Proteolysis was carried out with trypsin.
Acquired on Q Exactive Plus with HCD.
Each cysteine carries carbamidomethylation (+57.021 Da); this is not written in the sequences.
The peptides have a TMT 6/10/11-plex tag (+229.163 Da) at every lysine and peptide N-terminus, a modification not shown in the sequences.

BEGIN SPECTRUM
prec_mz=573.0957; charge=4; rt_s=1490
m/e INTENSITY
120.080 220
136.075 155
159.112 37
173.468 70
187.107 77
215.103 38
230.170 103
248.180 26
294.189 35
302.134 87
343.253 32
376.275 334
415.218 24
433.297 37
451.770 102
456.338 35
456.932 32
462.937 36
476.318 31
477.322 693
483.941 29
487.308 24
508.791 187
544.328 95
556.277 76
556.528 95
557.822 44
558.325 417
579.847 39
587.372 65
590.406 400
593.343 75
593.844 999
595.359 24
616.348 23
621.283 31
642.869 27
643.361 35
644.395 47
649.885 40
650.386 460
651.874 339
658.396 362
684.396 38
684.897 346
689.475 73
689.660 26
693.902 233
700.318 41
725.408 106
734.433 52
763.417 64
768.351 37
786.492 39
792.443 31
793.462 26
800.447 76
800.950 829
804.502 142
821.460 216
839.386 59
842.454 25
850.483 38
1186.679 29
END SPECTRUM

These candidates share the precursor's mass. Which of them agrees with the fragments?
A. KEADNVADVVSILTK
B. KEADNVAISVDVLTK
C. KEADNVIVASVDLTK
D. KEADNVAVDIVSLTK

KEADNVAISVDVLTK, labeled B.

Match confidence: 99%
Peak labels: [(159.112, "internal SV-CO"), (187.107, "internal SV"), (215.103, "internal VD"), (230.170, "cleaved tag"), (302.134, "internal SVD"), (376.275, "y1"), (415.218, "internal ISVD"), (451.770, "b4^2"), (477.322, "y2"), (508.791, "b5^2"), (558.325, "b6^2"), (590.406, "y3"), (593.844, "b7^2"), (650.386, "b8^2"), (684.897, "b9-H2O^2"), (689.475, "y4"), (693.902, "b9^2"), (734.433, "b10-H2O^2"), (786.492, "y5-H2O"), (792.443, "b11-NH3^2"), (800.950, "b11^2"), (804.502, "y5"), (850.483, "b12^2"), (1186.679, "b7")]